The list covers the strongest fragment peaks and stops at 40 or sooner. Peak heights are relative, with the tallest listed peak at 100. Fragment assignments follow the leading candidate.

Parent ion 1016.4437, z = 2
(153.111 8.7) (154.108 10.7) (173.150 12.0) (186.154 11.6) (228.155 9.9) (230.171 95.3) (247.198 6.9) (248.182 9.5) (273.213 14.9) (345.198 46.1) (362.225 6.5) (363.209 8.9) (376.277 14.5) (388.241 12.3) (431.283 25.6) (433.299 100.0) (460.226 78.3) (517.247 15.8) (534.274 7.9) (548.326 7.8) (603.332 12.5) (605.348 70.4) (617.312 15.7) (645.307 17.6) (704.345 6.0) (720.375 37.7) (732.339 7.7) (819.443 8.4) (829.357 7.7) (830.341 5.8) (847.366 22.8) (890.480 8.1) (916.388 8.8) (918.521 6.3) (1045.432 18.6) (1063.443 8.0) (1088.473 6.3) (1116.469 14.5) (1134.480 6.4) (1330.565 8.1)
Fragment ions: cleaved tag (230.171) | b1 (345.198) | y1 (376.277) | y2 (433.299) | b2 (460.226) | b3 (517.247) | y3 (548.326) | y4 (605.348) | a4 (617.312) | b4 (645.307) | a5 (704.345) | y5 (720.375) | b5 (732.339) | y6 (819.443) | b6-H2O (829.357) | b6-NH3 (830.341) | b6 (847.366) | y7 (890.480) | b7-H3PO4 (916.388)
Leading candidate: [TMT6plex]-DDGQSDS[Phospho]QAVDGDGK[TMT6plex] (confidence 0.90)
Error: -5.3 ppm; Cleavages seen: 13 of 14; From protein: Chromogranin-A (Chga, P26339); Position in protein: 276-290; Measured neutral mass: 2030.873 Da; Stretches of unproven order: S7-Q8

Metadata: Organism of origin: Mus musculus. Recorded for this sample: strain: C57BL/6J; material: pancreatic islets.